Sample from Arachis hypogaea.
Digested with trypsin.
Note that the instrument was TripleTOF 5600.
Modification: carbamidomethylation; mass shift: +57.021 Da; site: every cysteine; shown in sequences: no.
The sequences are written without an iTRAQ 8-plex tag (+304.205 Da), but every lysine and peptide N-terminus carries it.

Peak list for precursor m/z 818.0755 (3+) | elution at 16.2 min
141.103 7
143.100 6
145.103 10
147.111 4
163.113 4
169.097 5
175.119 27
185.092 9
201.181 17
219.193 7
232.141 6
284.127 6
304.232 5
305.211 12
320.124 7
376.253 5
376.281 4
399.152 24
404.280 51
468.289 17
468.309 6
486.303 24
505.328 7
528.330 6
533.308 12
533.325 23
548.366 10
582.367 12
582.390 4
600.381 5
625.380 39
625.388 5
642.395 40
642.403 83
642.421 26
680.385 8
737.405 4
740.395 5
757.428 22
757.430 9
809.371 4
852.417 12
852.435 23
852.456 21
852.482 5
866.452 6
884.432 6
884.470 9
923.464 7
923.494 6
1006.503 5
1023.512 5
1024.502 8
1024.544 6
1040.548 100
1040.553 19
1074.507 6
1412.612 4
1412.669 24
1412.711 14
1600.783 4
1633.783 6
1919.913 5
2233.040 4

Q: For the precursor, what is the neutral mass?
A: The calculation (m/z − 1.00728) × 3 returns 2451.205 Da.

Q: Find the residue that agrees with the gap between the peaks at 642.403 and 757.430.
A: The observed gap, 115.027, agrees with the residue mass of aspartate (D), 115.027.

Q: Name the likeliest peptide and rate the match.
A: VEFGDATTTADPADDPTIRR
Certainty: confident
Also possible: none close

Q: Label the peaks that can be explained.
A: 175.119: y(1) | 642.403: y(5) | 757.430: y(6) | 1040.548: y(9) | 1600.783: y(15) | 1919.913: y(18) | 404.280: b(1) | 533.325: b(2) | 680.385: b(3) | 737.405: b(4) | 852.435: b(5) | 923.464: b(6) | 1024.544: b(7) | 1412.669: b(11) | 528.330: y(4)-NH3 | 625.380: y(5)-NH3 | 740.395: y(6)-NH3 | 1023.512: y(9)-NH3 | 1006.503: b(7)-H2O | 376.281: a(1) | 505.328: a(2) | 141.103: internal PA-CO | 169.097: internal PA | 320.124: internal FGD | 399.152: internal DPAD | 468.289: internal PTIR | 305.211: whole tag

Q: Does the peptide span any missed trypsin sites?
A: 1 skipped, after R19.

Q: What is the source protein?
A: Pyrophosphate--fructose 6-phosphate 1-phosphotransferase subunit alpha (PFP-ALPHA, A0A445B0R4), residues 71 to 90.

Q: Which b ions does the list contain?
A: b1, b2, b3, b4, b5, b6, b7 and b11.